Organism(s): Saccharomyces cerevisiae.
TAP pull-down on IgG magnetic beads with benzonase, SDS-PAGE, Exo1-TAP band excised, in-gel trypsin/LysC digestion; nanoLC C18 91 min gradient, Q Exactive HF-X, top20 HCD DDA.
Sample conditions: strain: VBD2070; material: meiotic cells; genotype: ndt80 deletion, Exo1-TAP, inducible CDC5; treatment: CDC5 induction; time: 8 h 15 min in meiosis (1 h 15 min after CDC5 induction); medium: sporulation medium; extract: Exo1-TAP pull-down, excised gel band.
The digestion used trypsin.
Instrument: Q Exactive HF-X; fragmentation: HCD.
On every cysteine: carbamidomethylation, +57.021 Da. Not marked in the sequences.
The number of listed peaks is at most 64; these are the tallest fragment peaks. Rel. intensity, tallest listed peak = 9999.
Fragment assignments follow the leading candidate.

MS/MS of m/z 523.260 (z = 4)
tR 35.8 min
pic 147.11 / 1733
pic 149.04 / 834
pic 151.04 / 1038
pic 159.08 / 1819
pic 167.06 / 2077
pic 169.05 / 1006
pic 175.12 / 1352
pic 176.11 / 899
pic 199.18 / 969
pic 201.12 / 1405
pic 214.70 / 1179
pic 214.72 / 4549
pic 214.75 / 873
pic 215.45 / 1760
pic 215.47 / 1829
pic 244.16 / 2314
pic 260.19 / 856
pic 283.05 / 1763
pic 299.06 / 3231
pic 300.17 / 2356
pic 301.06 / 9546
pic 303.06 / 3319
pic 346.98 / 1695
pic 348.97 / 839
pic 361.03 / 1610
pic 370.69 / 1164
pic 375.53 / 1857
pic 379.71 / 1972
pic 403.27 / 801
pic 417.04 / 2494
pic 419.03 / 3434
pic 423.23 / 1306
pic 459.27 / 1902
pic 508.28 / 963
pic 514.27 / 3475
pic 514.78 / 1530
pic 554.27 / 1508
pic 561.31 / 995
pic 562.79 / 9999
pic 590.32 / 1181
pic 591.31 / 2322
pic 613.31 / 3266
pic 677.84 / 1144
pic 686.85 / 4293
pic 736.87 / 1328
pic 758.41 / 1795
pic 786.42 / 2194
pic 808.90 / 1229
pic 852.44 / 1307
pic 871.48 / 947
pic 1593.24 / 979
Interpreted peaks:
* 175.12 = y1
* 514.27 = y8++
* 562.79 = y9++
* 375.53 = y9+++
* 613.31 = y10++
* 686.85 = y11++
* 159.08 = b2
* 554.27 = y9-NH3++
* 677.84 = y11-H2O++
Possible peptides:
1. ASSAASGSVFTPFNRPSHNR - 90%
Mods: none
Calculated mass: 2089.0089 Da
Observed mass: 2089.011 Da